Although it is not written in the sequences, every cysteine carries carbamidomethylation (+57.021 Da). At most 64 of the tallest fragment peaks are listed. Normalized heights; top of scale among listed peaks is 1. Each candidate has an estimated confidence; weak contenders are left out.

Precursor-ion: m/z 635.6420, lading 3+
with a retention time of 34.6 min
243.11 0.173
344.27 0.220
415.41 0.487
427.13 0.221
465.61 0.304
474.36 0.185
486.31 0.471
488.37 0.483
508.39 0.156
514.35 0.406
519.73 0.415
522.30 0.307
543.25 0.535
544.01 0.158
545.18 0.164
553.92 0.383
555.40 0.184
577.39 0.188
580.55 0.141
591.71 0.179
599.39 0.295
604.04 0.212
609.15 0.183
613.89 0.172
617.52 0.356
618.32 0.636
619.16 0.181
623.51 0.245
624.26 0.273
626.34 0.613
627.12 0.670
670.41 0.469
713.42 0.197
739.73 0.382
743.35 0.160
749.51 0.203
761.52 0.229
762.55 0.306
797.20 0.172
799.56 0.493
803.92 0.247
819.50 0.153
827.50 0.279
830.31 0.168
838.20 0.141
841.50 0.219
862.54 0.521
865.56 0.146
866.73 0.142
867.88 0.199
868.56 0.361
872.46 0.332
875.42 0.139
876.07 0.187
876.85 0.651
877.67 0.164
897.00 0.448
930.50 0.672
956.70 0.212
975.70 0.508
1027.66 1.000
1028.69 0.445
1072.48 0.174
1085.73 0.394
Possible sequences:
- K[+6.0201]LEEDQIIMEDQNCK[+6.0201] - 0.99
Modifications: a heavy SILAC label on K1 and a heavy SILAC label on K15
Elemental formula: C65[13C]12H129N21O30S2
Intensity explained: 30%
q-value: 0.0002
Protein: Myosin-9 (Myh9, Q8VDD5)
Position in protein: 975-989
Taxon: Mus musculus
Order not shown by the fragments: K1-Q6, Q12-N13
Assigned peaks:
465.61  y7++
488.37  b8++ or b4-H2O
522.30  y8++
553.92  b9++
555.40  y4
618.32  b10++
670.41  y5
749.51  b6
797.20  b13++
799.56  y6
862.54  b7
876.85  b14++
930.50  y7
975.70  b8

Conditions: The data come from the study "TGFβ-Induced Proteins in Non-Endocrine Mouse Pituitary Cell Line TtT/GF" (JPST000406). Material from Mus musculus was analysed. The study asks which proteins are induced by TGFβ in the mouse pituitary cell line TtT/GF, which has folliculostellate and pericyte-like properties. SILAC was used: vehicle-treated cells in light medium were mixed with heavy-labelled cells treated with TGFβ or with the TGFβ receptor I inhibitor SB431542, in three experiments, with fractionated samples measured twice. Conditions of this sample: strain: TtT/GF; material: cultured cells; silac mix: vehicle (light) and SB431542 TGFβ receptor I inhibitor (heavy); fraction: fraction 4. The proteins underwent trypsin digestion. Spectrometer: LTQ Orbitrap. Fragment masses are of low resolution, good to about 0.5 m/z.